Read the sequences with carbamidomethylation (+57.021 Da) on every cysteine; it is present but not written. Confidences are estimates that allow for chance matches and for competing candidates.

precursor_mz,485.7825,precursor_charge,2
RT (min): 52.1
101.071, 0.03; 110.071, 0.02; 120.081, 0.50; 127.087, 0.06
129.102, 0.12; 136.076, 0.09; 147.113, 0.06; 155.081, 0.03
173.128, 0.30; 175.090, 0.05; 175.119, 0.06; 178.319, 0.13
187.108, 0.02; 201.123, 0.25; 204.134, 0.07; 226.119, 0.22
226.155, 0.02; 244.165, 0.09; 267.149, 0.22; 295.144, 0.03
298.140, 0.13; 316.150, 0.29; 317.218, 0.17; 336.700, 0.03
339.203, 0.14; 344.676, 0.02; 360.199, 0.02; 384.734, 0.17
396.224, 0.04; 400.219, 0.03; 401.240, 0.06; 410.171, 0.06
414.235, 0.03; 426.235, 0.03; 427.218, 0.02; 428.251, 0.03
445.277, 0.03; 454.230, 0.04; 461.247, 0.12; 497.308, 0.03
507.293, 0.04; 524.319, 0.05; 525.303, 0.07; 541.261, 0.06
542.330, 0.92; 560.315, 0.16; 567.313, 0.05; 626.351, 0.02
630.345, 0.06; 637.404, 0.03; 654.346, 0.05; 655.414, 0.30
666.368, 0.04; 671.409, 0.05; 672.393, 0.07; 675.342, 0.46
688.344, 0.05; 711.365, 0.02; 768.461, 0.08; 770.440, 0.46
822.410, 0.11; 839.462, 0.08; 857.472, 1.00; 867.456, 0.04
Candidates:
1. ISDLPQLGK: very strong, 99%
Modified residues: none
Formula: C43H75N11O14
Explained intensity: 59%
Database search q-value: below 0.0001
Measured neutral mass: 969.550 Da
Order taken from the database: none
Fragment annotation: y(1) at 147.113; y(2) at 204.134; y(3) at 317.218; y(4) at 445.277; y(5) at 542.330; y(6) at 655.414; y(7) at 770.440; y(8) at 857.472; b(2) at 201.123; b(3) at 316.150; b(6) at 654.346; y(1)-H2O at 129.102; y(2)-NH3 at 187.108; y(4)-NH3 at 428.251; y(5)-NH3 at 525.303; y(8)-H2O at 839.462; b(3)-H2O at 298.140; a(2) at 173.128; a(6) at 626.351; PQ internal at 226.119; LPQ internal at 339.203; PQLG internal at 396.224; DLPQ internal at 454.230; immonium Q at 101.071

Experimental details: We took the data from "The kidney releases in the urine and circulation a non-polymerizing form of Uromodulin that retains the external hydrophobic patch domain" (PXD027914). Sample conditions: organism: Homo sapiens; method: Orbitrap Fusion Lumos, trypsin digest, EThcD. Cleaved with trypsin. Fragmentation was done with HCD.